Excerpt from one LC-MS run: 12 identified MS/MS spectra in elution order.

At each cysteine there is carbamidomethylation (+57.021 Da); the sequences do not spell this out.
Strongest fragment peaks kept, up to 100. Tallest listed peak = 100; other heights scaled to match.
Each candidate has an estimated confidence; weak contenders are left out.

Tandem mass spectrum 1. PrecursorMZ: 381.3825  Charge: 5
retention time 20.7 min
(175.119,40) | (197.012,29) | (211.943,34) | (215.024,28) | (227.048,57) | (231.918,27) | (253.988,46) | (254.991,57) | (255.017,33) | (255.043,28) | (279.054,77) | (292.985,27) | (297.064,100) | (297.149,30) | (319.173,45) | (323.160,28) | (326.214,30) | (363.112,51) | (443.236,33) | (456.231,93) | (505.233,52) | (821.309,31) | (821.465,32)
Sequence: RGTQSHNNNMGLHHSGR
Conf.: fairly high, 90%
Stretches of unproven order: R1-Q4, S5-N9, M10-L12, S15-G16
Matched peaks:
  175.119 y(1)
  297.149 y(5)²⁺
  319.173 y(3)
  443.236 b(4)
  456.231 y(4)
  505.233 b(9)²⁺

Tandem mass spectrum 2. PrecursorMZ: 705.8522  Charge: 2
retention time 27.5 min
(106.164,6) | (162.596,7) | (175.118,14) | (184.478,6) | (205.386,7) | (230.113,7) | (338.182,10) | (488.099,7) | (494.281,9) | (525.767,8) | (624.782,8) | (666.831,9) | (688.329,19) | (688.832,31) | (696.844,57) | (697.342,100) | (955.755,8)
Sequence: QTTEKEAERYR
Conf.: fairly high, 90%
Stretches of unproven order: Q1-T2, T3-E8
Matched peaks:
  175.118 y(1)
  230.113 b(2)
  338.182 y(2)
  494.281 y(3)
  696.844 precursor-H2O²⁺
  697.342 precursor-NH3²⁺

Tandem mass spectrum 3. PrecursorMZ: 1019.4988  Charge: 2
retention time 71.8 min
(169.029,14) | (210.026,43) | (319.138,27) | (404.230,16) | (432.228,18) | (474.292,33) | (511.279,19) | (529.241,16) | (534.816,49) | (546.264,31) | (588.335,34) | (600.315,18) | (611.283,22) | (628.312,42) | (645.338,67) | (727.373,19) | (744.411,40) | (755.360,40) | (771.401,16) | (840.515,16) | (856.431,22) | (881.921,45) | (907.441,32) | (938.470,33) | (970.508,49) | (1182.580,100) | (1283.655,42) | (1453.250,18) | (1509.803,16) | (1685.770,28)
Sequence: (-17.03)-QIKGTEDTPDNRPQAQISG
Conf.: fairly high, 90%
Stretches of unproven order: Q1-I2, G4-T5, E6-D7, P9-D10, N11-Q16, S18-G19
Matched peaks:
  511.279 b(5)
  755.360 b(7)
  881.921 b(16)²⁺
  907.441 y(17)²⁺
  938.470 b(17)²⁺
  970.508 y(9)
  1182.580 y(11)
  1283.655 y(12)
  1685.770 y(16)

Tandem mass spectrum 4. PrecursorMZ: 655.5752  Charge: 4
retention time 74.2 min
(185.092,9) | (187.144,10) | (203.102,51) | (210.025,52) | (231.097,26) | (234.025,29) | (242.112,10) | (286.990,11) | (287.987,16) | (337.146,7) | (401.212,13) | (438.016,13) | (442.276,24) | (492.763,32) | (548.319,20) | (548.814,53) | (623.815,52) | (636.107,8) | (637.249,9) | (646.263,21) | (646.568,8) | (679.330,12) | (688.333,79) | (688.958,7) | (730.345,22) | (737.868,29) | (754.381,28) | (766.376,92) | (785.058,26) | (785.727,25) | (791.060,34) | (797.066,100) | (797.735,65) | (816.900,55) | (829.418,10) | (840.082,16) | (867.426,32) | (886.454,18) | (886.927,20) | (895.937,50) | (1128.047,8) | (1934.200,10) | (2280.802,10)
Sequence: TEQTRNVGTTGVEFDREQEPIGR
Conf.: high, 99%
Stretches of unproven order: T4-N6, F14-D15, R16-E19, P20-R23
Matched peaks:
  203.102 a(2)
  231.097 b(2)
  442.276 y(4)
  492.763 y(8)²⁺
  623.815 y(10)²⁺
  679.330 y(11)-H2O²⁺
  688.333 y(11)²⁺
  730.345 b(6)
  737.868 y(12)²⁺
  754.381 y(20)³⁺
  766.376 y(13)²⁺
  797.066 y(21)³⁺
  816.900 y(14)²⁺
  829.418 b(7)
  840.082 y(22)³⁺
  867.426 y(15)²⁺
  886.927 y(16)-H2O²⁺
  895.937 y(16)²⁺

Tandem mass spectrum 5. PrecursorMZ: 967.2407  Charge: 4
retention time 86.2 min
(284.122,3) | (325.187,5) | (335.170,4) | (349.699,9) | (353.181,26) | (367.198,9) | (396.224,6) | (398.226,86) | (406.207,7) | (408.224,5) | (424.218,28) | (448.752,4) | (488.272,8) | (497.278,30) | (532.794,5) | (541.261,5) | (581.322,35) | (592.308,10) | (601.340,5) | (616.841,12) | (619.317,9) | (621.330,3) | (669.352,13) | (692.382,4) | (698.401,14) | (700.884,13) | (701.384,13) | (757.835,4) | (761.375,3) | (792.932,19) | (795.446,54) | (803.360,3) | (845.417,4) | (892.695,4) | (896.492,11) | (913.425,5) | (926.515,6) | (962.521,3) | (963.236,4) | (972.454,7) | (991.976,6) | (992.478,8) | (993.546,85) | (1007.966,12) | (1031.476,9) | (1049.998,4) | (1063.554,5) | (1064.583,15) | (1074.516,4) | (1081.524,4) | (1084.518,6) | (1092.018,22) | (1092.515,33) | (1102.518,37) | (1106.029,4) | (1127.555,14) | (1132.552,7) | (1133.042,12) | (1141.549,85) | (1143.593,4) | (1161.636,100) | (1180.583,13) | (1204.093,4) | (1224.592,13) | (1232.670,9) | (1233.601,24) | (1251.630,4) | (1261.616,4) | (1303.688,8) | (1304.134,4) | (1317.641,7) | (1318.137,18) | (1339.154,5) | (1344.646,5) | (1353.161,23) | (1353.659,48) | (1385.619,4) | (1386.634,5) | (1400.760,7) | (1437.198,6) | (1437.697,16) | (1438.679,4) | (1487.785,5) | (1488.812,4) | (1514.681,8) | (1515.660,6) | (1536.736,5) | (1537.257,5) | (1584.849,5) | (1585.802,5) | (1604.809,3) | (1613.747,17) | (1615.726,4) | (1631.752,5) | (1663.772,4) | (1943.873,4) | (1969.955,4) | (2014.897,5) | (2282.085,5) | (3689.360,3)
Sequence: LADYRPEGEAPGEEVKSDAPAVPSPAAPAPTPPPSGGKR
Conf.: high, 99%
Stretches of unproven order: A2-R5, P6-E7, G8-E9, P11-E13, K16-D18, P20-A21, P34-R39
Matched peaks:
  284.122 int PEG
  349.699 y(7)²⁺
  353.181 int PSPA
  367.198 int PAPT
  398.226 y(8)²⁺
  408.224 int PAAPA
  424.218 int PSPAA
  448.752 y(9)²⁺
  488.272 y(10)-H2O²⁺
  497.278 y(10)²⁺
  532.794 y(11)²⁺
  581.322 y(12)²⁺
  601.340 y(6)
  616.841 y(13)²⁺
  619.317 b(5)
  692.382 y(15)-NH3²⁺
  698.401 y(7)
  700.884 y(15)²⁺
  701.384 y(15)²⁺ iso1
  757.835 b(14)²⁺
  761.375 b(22)³⁺
  792.932 y(17)²⁺
  795.446 y(8)
  845.417 b(7)
  896.492 y(9)
  926.515 y(20)²⁺
  972.454 b(18)²⁺
  993.546 y(10)
  1007.966 b(19)²⁺
  1031.476 b(9)
  1064.583 y(11)
  1074.516 a(10)
  1084.518 b(10)-H2O
  1092.018 b(21)²⁺
  1092.515 b(21)²⁺ iso1
  1102.518 b(10)
  1132.552 b(22)-H2O²⁺
  1133.042 b(22)-NH3²⁺
  1141.549 b(22)²⁺
  1161.636 y(12)
  1224.592 b(24)-H2O²⁺
  1232.670 y(13)
  1233.601 b(24)²⁺
  1251.630 y(38)³⁺
  1303.688 y(14)
  1317.641 b(26)²⁺
  1318.137 b(26)²⁺ iso1
  1344.646 b(27)-NH3²⁺
  1353.161 b(27)²⁺
  1353.659 b(27)²⁺ iso1
  1385.619 b(13)
  1400.760 y(15)
  1437.198 b(29)²⁺
  1437.697 b(29)²⁺ iso1
  1487.785 y(16)
  1514.681 b(14)
  1584.849 y(17)
  1613.747 b(15)
  1943.873 b(18)
  2014.897 b(19)
  2282.085 b(22)

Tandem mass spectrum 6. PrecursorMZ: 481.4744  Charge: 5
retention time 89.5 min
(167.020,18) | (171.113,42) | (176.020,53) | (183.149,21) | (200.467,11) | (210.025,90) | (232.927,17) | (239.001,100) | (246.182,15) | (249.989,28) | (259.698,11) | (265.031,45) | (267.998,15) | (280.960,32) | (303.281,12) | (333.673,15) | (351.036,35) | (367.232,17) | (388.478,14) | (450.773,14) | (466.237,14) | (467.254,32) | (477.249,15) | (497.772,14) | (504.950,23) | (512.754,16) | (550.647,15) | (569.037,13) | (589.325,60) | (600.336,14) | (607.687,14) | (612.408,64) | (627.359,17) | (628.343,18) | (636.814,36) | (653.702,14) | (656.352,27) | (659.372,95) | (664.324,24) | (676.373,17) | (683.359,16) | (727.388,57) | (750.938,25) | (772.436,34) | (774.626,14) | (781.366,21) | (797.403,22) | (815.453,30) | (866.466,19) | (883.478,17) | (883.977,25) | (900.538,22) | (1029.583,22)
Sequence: AVSGLPLHEAKTAVEKCPGVLVK
Conf.: fairly high, 90%
Stretches of unproven order: A1-V2, S3-L5, P6-L7, H8-T12, A13-V14, P18-L21, V22-K23
Matched peaks:
  171.113 b(2)
  246.182 y(2)
  367.232 int PGVL
  450.773 y(8)²⁺
  466.237 int HEAK
  477.249 int PLHE
  589.325 y(16)³⁺
  600.336 y(11)²⁺
  612.408 y(6)
  659.372 y(18)³⁺
  676.373 int PLHEAK
  772.436 y(7)
  883.478 y(16)²⁺
  883.977 y(16)²⁺ iso1
  900.538 y(8)
  1029.583 y(9)

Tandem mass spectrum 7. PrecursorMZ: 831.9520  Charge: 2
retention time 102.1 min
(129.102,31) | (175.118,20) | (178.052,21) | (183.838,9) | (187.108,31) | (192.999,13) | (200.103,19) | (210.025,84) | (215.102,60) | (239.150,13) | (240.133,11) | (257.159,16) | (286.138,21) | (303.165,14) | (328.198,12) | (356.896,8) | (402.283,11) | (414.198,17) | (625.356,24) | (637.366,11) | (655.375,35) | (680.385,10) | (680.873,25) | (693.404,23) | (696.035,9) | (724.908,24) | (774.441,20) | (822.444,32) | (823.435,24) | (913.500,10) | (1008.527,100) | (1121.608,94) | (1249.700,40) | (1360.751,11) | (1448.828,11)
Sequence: DVAQKLWEQYKVR
Conf.: high, 99%
Stretches of unproven order: Q9-Y10, K11-V12
Matched peaks:
  175.118 y(1)
  187.108 a(2)
  200.103 int AQ
  215.102 b(2)
  257.159 y(2)-NH3
  286.138 b(3)
  328.198 b(6)²⁺
  402.283 y(3)
  414.198 b(4)
  625.356 y(9)²⁺
  637.366 b(6)-H2O
  655.375 b(6)
  680.385 y(10)-H2O²⁺
  680.873 y(10)-NH3²⁺
  693.404 y(5)
  724.908 y(11)²⁺
  774.441 y(12)²⁺
  822.444 y(6)
  823.435 precursor-NH3²⁺
  1008.527 y(7)
  1121.608 y(8)
  1249.700 y(9)
  1360.751 y(10)-NH3

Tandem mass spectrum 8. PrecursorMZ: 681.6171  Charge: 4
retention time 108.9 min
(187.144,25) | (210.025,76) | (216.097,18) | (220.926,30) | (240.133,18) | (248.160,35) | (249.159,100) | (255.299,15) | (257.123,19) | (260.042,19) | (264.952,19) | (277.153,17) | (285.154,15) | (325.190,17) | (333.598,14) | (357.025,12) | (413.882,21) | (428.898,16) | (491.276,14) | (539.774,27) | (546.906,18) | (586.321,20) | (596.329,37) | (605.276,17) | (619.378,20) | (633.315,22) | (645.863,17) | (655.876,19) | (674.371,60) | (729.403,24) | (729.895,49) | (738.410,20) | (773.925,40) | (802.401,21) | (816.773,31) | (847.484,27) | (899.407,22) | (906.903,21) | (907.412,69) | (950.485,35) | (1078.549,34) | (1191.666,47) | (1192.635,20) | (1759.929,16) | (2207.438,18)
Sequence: YLSEKETVQVAQGVSGTVLDKGSVTK
Conf.: fairly high, 90%
Stretches of unproven order: Y1-L2, S3-V8, S15-V18, L19-D20, G22-V24, T25-K26
Matched peaks:
  248.160 y(2)
  249.159 a(2)
  257.123 int AQG
  277.153 b(2)
  285.154 int QGV
  491.276 y(5)
  539.774 b(9)²⁺
  596.329 y(12)²⁺
  619.378 y(6)
  645.863 y(13)²⁺
  674.371 y(14)²⁺
  729.403 y(15)-H2O²⁺
  729.895 y(15)-NH3²⁺
  738.410 y(15)²⁺
  773.925 y(16)²⁺
  847.484 y(8)
  950.485 b(8)
  1078.549 b(9)
  1191.666 y(12)

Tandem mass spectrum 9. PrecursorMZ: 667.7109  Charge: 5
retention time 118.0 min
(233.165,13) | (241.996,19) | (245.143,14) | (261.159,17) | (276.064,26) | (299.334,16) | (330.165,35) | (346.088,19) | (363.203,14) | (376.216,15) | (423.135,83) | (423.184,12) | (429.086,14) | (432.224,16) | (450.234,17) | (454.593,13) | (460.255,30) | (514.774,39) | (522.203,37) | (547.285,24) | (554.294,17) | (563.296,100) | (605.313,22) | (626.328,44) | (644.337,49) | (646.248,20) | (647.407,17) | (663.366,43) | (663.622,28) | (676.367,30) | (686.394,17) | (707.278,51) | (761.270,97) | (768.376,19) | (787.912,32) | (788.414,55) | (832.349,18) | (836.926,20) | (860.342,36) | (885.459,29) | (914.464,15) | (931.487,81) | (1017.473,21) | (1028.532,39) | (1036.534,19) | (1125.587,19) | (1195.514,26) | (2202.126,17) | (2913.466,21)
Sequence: CDFVGQPGFNDDDVPPPPAPSPPPSAASAAASAK
Conf.: fairly high, 90%
Stretches of unproven order: C1-D2, G5-Q6, P7-P16, P17-S21, P24-A26, A27-A30, A31-K34
Matched peaks:
  276.064 b(2)
  346.088 int DDD
  363.203 int PPPA
  376.216 y(4)
  423.135 b(3)
  432.224 int FVGQ
  450.234 int PPAPS
  460.255 int PPPPA
  514.774 y(12)²⁺
  522.203 b(4)
  547.285 int PPPAPS
  554.294 y(13)-H2O²⁺
  563.296 y(13)²⁺
  646.248 int PGFNDD
  676.367 y(8)
  707.278 b(6)
  787.912 y(18)²⁺
  788.414 y(18)²⁺ iso1
  914.464 y(11)-NH3
  931.487 y(11)
  1028.532 y(12)
  1125.587 y(13)

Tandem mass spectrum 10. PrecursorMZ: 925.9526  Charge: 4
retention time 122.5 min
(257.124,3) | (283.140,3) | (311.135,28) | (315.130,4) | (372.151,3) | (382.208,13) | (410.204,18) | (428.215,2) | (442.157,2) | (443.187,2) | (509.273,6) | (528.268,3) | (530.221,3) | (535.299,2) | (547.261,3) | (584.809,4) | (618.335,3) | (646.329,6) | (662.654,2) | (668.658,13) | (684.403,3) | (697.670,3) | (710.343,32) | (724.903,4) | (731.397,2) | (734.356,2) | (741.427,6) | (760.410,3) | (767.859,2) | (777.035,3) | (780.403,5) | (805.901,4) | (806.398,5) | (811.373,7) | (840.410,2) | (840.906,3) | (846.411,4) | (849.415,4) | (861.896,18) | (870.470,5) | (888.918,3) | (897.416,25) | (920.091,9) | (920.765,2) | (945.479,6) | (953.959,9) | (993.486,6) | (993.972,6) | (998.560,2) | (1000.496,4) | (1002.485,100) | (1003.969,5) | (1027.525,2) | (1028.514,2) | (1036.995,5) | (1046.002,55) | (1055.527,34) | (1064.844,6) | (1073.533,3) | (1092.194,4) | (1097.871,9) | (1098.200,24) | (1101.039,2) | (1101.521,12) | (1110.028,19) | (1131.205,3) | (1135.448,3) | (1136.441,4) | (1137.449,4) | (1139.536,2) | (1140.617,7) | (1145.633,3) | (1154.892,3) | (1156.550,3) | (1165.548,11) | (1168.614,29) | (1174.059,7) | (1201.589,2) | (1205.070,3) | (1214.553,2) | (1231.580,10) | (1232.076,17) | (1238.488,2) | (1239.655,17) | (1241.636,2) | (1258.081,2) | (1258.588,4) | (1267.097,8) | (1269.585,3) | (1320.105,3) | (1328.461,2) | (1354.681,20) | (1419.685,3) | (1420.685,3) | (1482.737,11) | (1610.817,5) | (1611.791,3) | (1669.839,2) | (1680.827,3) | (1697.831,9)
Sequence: (-17.03)-QQAVVDRFQIADQQSPLATSDGMGREELAHTYR
Conf.: high, 99%
Stretches of unproven order: Q1-A3, D6-R7, F8-Q9, G22-E27, L28-R33
Matched peaks:
  257.124 int QQ
  283.140 a(3)
  311.135 b(3)
  315.130 int ADQ
  372.151 int DQQ
  382.208 a(4)
  410.204 b(4)
  428.215 int QIAD
  443.187 int ADQQ
  509.273 b(5)
  528.268 b(9)²⁺
  547.261 int DRFQ
  584.809 b(10)²⁺
  668.658 y(18)³⁺
  697.670 y(19)³⁺
  710.343 y(12)²⁺
  760.410 y(6)
  767.859 y(13)²⁺
  780.403 b(7)
  805.901 b(14)²⁺
  806.398 b(14)²⁺ iso1
  811.373 y(14)²⁺
  840.410 b(15)-H2O²⁺
  840.906 b(15)-NH3²⁺
  849.415 b(15)²⁺
  861.896 y(15)²⁺
  897.416 y(16)²⁺
  945.479 b(17)-H2O²⁺
  953.959 y(17)²⁺
  993.486 y(18)-H2O²⁺
  993.972 y(18)-NH3²⁺
  1000.496 y(8)-H2O
  1002.485 y(18)²⁺
  1036.995 y(19)-H2O²⁺
  1046.002 y(19)²⁺
  1055.527 b(9)
  1064.844 y(28)³⁺
  1097.871 y(29)³⁺
  1098.200 y(29)³⁺ iso1
  1101.521 y(20)-NH3²⁺
  1110.028 y(20)²⁺
  1140.617 a(10)
  1165.548 y(21)-NH3²⁺
  1168.614 b(10)
  1174.059 y(21)²⁺
  1231.580 y(22)²⁺
  1232.076 y(22)²⁺ iso1
  1239.655 b(11)
  1258.081 y(23)-H2O²⁺
  1258.588 y(23)-NH3²⁺
  1267.097 y(23)²⁺
  1354.681 b(12)
  1419.685 y(12)
  1420.685 y(12) iso1
  1482.737 b(13)
  1669.839 a(15)
  1697.831 b(15)

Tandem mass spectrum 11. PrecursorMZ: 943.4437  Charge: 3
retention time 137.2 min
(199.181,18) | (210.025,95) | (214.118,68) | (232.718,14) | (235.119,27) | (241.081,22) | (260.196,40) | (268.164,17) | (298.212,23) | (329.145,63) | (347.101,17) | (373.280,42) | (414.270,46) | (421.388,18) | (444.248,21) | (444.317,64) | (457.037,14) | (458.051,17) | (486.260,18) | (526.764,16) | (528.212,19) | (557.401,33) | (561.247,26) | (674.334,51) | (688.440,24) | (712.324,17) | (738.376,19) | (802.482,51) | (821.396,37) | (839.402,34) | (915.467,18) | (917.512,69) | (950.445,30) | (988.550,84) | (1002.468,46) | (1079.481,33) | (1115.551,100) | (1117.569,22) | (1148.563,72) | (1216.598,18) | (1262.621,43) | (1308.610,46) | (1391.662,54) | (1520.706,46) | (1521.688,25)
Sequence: NVDIPHYYLFEECCADNMLALIK
Conf.: high, 99%
Stretches of unproven order: N1-V2, I4-Y7, I22-K23
Matched peaks:
  214.118 b(2)
  235.119 int PH
  260.196 y(2)
  298.212 int LAL
  329.145 b(3)
  347.101 int CAD
  373.280 y(3)
  444.317 y(4)
  486.260 y(9)-NH3²⁺
  557.401 y(5)
  561.247 int PHYY
  688.440 y(6)
  802.482 y(7)
  821.396 b(7)-H2O
  839.402 b(7)
  917.512 y(8)
  988.550 y(9)
  1002.468 b(8)
  1115.551 b(9)
  1262.621 b(10)
  1308.610 y(11)
  1391.662 b(11)
  1520.706 b(12)

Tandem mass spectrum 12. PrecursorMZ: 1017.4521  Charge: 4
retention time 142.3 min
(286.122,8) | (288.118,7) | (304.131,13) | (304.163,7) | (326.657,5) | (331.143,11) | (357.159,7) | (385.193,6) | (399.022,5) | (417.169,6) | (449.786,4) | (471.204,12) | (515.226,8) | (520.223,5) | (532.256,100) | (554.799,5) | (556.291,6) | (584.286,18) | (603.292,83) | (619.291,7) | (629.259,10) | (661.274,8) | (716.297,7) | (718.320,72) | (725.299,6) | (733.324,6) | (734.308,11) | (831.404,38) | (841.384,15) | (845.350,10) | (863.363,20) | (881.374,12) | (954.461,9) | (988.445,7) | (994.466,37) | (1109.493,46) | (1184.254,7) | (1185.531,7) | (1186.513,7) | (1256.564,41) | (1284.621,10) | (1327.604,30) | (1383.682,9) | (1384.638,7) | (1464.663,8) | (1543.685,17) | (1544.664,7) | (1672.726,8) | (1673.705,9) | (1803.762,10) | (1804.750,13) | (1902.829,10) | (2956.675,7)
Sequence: AMTVDESFPVCNIGAEICAVVMESEAFDYLDAPMER
Conf.: fairly high, 90%
Stretches of unproven order: A1-T3, V4-S7, P9-I13, G14-V20, S24-E25, P33-M34, E35-R36
Matched peaks:
  286.122 b(3)-H2O
  288.118 int SEA
  304.131 b(3)
  304.163 y(2)
  331.143 int CAV
  357.159 int PVC
  385.193 b(4)-H2O
  471.204 int PVCN
  515.226 y(4)-NH3
  532.256 y(4)
  584.286 int PVCNI
  603.292 y(5)
  629.259 b(6)-H2O
  716.297 b(7)-H2O
  718.320 y(6)
  734.308 b(7)
  831.404 y(7)
  863.363 b(8)-H2O
  881.374 b(8)
  994.466 y(8)
  1109.493 y(9)
  1256.564 y(10)
  1327.604 y(11)
  1464.663 b(13)
  1543.685 y(13)
  1672.726 y(14)
  1803.762 y(15)
  1902.829 y(16)

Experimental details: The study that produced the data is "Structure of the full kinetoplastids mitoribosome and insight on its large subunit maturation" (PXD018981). Organisms in this study: Leishmania tarentolae and Trypanosoma cruzi cruzi. The digest was prepared with trypsin. Note that the instrument was Q Exactive.